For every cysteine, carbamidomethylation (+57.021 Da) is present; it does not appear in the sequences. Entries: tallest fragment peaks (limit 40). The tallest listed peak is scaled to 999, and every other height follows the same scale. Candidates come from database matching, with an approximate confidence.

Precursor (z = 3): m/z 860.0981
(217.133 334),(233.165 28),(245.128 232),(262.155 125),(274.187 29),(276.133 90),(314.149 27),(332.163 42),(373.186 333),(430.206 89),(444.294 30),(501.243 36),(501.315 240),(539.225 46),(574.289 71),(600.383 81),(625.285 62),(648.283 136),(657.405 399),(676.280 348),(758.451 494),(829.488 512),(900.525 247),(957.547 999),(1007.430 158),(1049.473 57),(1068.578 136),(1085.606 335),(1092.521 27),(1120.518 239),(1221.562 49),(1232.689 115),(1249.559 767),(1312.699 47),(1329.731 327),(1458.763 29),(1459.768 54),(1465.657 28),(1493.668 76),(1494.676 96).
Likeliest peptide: AESHNHPSFIEPFQGAATGVGGIVR (near certain)
Modified residues: none
Monoisotopic mass: 2577.2724 Da
Explained intensity: 96%
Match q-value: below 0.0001
Labelled peaks: 957.547 = y_11+; 1249.559 = b_11+; 829.488 = y_9+; 758.451 = y_8+; 657.405 = y_7+; 676.280 = b_6+; 1085.606 = y_12+; 217.133 = internal-PF-CO; 373.186 = internal-PFQ; 1329.731 = y_14+; 900.525 = y_10+; 501.315 = y_5+; 1120.518 = b_10+; 245.128 = internal-PF; 1007.430 = b_9+; 1068.578 = y_12-NH3+; 648.283 = a_6+; 1232.689 = y_13+; 1494.676 = b_13+ iso1; 276.133 = internal-FQ; 430.206 = internal-PFQG; 600.383 = y_6+; 1493.668 = b_13+; 574.289 = internal-PSFIE; 625.285 = b_11++; 1221.562 = a_11+; 1312.699 = y_14-NH3+; 539.225 = b_5+; 332.163 = internal-PSF; 501.243 = internal-PFQGA; 444.294 = y_4+; 1458.763 = y_15+; 274.187 = y_2+; 1092.521 = a_10+; 314.149 = internal-PSF-H2O

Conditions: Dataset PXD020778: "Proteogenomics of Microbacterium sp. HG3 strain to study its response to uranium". The material is from Microbacterium sp. Sample details: strain: HG3. The protease used was trypsin. Tandem mass spectra were obtained on Q Exactive HF.